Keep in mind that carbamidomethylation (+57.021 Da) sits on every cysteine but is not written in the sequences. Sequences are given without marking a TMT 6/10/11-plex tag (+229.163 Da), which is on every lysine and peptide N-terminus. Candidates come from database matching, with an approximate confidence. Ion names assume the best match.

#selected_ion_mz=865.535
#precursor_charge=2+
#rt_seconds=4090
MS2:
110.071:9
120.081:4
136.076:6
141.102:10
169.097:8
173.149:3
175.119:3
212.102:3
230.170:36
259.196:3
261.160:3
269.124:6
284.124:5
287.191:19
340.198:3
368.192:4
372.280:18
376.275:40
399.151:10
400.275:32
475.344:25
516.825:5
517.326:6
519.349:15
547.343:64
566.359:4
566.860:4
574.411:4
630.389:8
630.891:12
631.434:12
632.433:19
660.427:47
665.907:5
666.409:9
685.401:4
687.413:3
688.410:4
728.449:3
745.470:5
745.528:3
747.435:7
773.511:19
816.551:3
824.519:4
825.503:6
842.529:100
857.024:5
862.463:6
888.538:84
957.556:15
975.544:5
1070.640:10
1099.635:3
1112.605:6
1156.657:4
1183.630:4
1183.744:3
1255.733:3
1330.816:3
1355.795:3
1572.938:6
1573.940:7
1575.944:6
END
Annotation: 376.275: y1, 475.344: y2, 574.411: y3, 631.434: y4, 745.470: y5, 842.529: y6, 957.556: y7, 1070.640: y8, 287.191: b1, 400.275: b2, 547.343: b3, 660.427: b4, 773.511: b5, 888.538: b6, 1099.635: b8, 1156.657: b9, 1255.733: b10, 728.449: y5-NH3, 825.503: y6-NH3, 259.196: a1, 372.280: a2, 519.349: a3, 632.433: a4, 857.024: prec-NH3++, 212.102: int. PN, 261.160: int. LF, 269.124: int. PNG, 368.192: int. PNGV, 120.081: imm. F, 230.170: tag ion
Candidates:
1. GLFIIDPNGVVK: 99%
Formula: C76[13C]8H138N16[15N]2O20
Share of listed intensity explained: 77%
Measured neutral mass: 1729.055 Da
Residues whose order the peaks leave open: none

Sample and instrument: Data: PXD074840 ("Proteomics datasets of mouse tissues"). Source organism: Mus musculus. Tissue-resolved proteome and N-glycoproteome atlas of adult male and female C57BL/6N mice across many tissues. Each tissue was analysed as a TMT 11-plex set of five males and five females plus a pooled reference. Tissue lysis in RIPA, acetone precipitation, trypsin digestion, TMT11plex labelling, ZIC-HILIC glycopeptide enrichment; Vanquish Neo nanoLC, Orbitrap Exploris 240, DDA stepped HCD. Conditions of this sample: strain: C57BL/6N; sex: male and female mixed in TMT set. The protein sample was treated with trypsin for digestion. Spectra were recorded on Orbitrap Exploris 240 using HCD fragmentation.